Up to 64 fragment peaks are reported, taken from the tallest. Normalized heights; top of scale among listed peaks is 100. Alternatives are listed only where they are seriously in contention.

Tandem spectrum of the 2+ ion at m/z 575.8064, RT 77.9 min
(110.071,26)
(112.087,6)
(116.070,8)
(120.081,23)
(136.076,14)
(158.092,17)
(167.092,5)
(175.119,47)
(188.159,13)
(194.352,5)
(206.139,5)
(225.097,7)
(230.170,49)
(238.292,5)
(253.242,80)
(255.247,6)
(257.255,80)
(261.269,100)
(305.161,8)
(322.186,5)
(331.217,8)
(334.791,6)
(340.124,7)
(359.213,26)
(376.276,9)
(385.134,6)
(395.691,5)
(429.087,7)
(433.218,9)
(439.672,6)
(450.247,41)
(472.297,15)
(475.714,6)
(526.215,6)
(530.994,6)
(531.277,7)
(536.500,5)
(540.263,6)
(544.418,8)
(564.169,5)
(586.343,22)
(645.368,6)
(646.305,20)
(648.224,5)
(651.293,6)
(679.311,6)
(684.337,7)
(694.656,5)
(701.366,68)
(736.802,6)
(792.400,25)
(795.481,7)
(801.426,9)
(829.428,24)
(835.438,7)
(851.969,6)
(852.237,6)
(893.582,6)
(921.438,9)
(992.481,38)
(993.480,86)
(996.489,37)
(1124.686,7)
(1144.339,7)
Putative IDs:
* [+229.1629]-ELNDQFR, highly likely
Mods: a TMT 6/10/11-plex tag on the N-terminus
Molecular formula: C47[13C]4H80N13[15N]O16
Mass error: +0.1 ppm
Bonds covered: 6 of 6
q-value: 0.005
Ion assignments:
- 112.087: imm(R-NH3)
- 120.081: imm(F)
- 158.092: y_1-NH3
- 175.119: y_1
- 230.170: intact tag
- 305.161: y_2-NH3
- 322.186: y_2
- 331.217: a_1
- 359.213: b_1
- 433.218: y_3-NH3
- 450.247: y_3
- 472.297: b_2
- 586.343: b_3
- 679.311: y_5
- 684.337: b_4-NH3
- 701.366: b_4
- 792.400: y_6
- 801.426: a_5
- 829.428: b_5

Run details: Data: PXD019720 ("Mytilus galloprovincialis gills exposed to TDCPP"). Sampled organism(s): Mytilus galloprovincialis. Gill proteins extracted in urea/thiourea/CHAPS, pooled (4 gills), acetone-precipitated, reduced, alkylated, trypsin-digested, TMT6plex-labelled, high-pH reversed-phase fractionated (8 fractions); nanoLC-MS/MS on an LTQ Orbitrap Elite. Digestion of the proteins employed trypsin. Source instrument: LTQ Orbitrap Elite.